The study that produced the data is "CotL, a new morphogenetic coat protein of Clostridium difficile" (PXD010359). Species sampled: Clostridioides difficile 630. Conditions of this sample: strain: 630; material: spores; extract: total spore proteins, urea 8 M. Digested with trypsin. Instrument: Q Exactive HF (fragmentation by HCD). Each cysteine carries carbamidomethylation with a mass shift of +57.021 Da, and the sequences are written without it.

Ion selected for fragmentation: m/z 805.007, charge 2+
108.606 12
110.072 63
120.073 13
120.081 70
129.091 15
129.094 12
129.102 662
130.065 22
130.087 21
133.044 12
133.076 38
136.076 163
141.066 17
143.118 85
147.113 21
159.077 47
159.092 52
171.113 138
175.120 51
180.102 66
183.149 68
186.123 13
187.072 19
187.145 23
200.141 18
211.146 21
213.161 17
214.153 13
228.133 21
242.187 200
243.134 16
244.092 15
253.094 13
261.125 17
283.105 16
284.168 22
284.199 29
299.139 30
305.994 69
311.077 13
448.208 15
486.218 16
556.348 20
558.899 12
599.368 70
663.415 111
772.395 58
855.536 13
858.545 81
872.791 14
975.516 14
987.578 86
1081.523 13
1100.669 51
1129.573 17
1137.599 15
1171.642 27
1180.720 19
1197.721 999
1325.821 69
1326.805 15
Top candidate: AVIKPIEGTILTVVR, 99%
Elemental formula: C74H133N19O20
Backbone bonds with an ion: 7 of 14
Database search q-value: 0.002
Taxon: Clostridioides difficile
Neutral mass: 1607.999 Da
Residues the ladder does not order: A1-V2, G8-V14
Ions assigned:
ion	m/z
y11	1197.721
internal IK	242.187
b2	171.113
y12++	663.415
y9	987.578
a2	143.118
y8	858.545
y11++	599.368
y12	1325.821
internal PI-CO	183.149
y10	1100.669
y1	175.120
internal GT	159.077
b3	284.199
internal PI	211.146
internal EG	187.072
internal GT-H2O	141.066
internal VI	213.161
internal IE	243.134